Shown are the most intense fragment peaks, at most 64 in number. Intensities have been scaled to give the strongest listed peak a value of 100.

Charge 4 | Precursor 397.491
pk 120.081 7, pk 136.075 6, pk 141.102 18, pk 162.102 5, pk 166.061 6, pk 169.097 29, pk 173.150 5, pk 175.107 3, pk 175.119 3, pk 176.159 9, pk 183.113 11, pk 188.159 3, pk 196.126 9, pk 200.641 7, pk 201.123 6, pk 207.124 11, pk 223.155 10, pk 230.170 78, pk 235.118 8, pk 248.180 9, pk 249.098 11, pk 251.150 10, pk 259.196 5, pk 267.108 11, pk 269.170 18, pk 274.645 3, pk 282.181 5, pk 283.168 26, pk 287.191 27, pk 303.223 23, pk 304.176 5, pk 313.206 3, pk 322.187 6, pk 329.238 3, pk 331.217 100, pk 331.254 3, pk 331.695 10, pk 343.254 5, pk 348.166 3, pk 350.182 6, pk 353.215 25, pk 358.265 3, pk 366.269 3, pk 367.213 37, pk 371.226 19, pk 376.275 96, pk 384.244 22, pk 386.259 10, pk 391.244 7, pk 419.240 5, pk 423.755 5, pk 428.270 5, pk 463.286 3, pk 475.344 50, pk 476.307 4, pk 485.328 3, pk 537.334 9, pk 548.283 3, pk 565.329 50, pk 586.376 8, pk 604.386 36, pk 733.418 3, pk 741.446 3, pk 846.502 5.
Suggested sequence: [TMT6plex]-TPHPALHEVK[TMT6plex] [99%]
Modifications: a TMT 6/10/11-plex tag on the N-terminus and a TMT 6/10/11-plex tag on K10
Elemental formula: C67[13C]8H121N17[15N]2O18
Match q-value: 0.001
Precursor neutral mass: 1585.935 Da
Residues whose order the peaks leave open: none
Ion assignments:
y1 376.275
y2 475.344
y3 604.386
y4 741.446
y4++ 371.226
y6++ 463.286
b1 331.217
b2 428.270
b3 565.329
b3++ 283.168
b4++ 331.695
b5 733.418
b5++ 367.213
b6 846.502
b6++ 423.755
y1-H2O 358.265
y3-H2O 586.376
a1 303.223
a3 537.334
int. PA-CO 141.102
int. PA 169.097
int. PH-CO 207.124
int. LH-CO 223.155
int. PH 235.118
int. HE-H2O 249.098
int. LH 251.150
int. HE 267.108
int. PAL 282.181
int. ALH 322.187
int. HPAL 419.240
int. PALHE 548.283
cleaved tag 230.170

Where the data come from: The protein sample was treated with trypsin for digestion. Data were collected with HCD fragmentation on Q Exactive.